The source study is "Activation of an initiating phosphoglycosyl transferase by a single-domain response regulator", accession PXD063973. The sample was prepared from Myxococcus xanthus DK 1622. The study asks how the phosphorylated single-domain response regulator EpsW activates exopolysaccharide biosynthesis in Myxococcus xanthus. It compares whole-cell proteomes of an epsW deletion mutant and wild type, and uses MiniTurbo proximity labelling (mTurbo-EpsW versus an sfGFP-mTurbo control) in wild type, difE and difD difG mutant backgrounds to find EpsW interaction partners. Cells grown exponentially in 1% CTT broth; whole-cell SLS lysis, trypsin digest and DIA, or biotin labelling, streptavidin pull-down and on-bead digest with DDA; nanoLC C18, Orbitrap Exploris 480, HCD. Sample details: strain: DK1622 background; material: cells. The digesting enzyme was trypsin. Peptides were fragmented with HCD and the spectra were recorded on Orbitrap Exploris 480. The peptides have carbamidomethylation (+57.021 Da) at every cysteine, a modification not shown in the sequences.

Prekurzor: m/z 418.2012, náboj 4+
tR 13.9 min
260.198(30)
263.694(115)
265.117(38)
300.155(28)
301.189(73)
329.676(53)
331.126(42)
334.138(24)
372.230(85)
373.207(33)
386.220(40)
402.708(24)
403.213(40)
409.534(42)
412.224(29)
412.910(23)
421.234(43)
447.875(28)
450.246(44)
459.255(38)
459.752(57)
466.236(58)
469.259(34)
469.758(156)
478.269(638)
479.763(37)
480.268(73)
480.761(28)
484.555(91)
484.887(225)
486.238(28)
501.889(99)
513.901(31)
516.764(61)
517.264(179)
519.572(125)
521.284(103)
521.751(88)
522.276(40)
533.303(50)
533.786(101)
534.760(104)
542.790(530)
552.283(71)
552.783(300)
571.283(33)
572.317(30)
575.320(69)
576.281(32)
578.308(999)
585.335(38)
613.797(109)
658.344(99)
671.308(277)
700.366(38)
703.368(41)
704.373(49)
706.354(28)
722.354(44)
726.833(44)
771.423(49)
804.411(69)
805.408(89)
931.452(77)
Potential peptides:
  LSQDASHCIHAQFR, 99%
PTMs: only the fixed ones
Precursor mass error: -2.0 ppm
Bonds covered: 9 of 13
Species: Myxococcus xanthus
Neutral mass: 1668.776 Da
Stretches of unproven order: S2-Q3, A5-S6, Q12-R14
Assigned peaks: 671.308 y11^2, 519.572 y13^3, 613.797 y10^2, 534.760 y8^2, 521.284 y4, 658.344 y5, 931.452 y7, 301.189 a3, 466.236 y7^2, 329.676 y5^2, 771.423 y6, 726.833 y12-NH3^2, 450.246 y3, 409.534 y10^3, 331.126 int SQD, 386.220 y6^2, 447.875 y11^3